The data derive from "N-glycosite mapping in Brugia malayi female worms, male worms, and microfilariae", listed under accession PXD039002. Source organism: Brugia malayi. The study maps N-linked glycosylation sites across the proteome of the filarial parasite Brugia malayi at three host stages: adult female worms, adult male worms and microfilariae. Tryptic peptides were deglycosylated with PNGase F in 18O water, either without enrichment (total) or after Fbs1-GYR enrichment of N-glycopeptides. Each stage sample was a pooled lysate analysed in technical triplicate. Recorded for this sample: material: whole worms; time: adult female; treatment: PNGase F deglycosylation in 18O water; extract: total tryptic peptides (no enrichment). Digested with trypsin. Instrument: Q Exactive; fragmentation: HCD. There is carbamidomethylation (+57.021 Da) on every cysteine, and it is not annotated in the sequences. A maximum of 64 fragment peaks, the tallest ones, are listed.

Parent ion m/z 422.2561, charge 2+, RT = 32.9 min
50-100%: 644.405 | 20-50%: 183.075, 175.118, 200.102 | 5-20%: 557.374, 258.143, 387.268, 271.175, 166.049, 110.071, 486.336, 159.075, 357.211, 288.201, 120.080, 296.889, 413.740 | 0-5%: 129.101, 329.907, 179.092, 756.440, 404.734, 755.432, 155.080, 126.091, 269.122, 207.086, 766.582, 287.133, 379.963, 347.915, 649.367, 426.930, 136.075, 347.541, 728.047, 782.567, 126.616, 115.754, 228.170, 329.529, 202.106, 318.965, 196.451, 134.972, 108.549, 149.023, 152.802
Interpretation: AQSAVVLR
Estimated probability: 99%
Also possible: none close
Chemical formula: C36H66N12O11 | Calculated mass: 842.4974 Da | Error: +0.3 ppm | Matched intensity: 70% | Bond coverage: 6 of 7 | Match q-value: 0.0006 | Order taken from the database: A1-Q2
Peak annotations:
  644.405 y6
  183.075 b2-NH3
  175.118 y1
  200.102 b2
  557.374 y5
  258.143 int(SAV)
  387.268 y3
  271.175 y2-NH3
  486.336 y4
  159.075 int(SA)
  357.211 int(SAVV)
  288.201 y2
  413.740 p-NH3++
  755.432 y7-NH3
  269.122 b3-H2O
  287.133 b3